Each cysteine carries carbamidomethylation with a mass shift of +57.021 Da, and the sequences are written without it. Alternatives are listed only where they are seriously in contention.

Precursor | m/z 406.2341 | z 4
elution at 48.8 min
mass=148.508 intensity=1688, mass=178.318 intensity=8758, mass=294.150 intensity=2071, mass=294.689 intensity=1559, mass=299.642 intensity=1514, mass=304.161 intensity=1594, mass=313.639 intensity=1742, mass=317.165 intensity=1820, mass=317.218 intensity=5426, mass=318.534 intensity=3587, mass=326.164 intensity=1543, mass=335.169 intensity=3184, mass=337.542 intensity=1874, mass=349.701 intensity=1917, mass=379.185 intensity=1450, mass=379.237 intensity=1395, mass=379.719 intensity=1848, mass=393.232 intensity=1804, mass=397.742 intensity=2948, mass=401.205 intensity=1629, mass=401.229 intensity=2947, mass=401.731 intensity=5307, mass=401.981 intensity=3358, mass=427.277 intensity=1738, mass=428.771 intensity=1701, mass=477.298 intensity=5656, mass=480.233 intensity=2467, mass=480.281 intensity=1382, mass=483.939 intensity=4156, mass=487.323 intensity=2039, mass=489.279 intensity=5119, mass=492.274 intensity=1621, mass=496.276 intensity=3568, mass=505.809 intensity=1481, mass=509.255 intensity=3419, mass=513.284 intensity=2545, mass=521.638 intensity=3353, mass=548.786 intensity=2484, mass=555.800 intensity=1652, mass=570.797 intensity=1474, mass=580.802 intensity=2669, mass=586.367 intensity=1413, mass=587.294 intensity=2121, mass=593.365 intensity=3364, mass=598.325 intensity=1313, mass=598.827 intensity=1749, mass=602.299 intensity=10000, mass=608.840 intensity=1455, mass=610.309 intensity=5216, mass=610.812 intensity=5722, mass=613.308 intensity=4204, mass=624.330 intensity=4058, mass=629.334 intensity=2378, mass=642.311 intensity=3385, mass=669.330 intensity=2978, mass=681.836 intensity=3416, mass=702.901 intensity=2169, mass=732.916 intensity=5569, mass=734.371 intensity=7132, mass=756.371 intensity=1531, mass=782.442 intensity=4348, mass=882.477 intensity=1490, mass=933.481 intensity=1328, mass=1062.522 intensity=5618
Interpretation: GVRPDTAPALAELRR - 0.90
Theoretical neutral mass: 1620.9060 Da
Mass error: +0.8 ppm
Intensity explained: 18%
Backbone bonds with an ion: 5 of 14
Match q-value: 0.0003
Neutral mass: 1620.907 Da
What each peak is:
y(6)++: 379.237
y(13)+++: 489.279
z(11)++: 598.827
z(13)+++: 483.939
c(4): 427.277
c(9): 882.477
c(12)++: 598.325
c(14)++: 732.916
b(12)-H2O++: 580.802
precursor-H2O++++: 401.731
precursor-H2O++++ isotope: 401.981

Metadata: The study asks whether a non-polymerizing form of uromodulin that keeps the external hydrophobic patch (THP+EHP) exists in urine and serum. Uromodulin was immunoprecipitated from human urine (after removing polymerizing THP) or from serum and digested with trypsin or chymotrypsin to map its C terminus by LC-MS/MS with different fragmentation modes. Digest: trypsin. Fragmentation by EThcD.